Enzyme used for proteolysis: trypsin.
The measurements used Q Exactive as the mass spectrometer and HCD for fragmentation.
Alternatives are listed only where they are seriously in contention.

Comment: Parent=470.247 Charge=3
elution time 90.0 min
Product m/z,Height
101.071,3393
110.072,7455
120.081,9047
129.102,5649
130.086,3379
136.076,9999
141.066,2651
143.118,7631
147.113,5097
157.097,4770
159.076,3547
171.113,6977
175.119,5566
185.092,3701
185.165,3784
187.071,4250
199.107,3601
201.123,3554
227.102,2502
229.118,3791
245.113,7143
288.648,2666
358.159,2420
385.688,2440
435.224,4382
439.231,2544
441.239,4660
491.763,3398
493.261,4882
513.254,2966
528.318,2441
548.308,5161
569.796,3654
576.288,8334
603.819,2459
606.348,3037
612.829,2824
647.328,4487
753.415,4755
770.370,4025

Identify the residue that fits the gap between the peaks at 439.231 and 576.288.
Gap 137.057: histidine (H), residue mass 137.059.

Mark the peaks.
110.072 -> Imm-H, 136.076 -> Imm-Y, 157.097 -> a2, 175.119 -> y1, 185.092 -> b2, 288.648 -> y4++, 385.688 -> y6++, 435.224 -> y7++, 439.231 -> y3, 441.239 -> y11+++, 491.763 -> y8++, 548.308 -> y9++, 576.288 -> y4, 603.819 -> y10-H2O++, 612.829 -> y10++, 770.370 -> y6

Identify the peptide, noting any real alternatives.
SPELLVGHHYTR
P(correct): 99%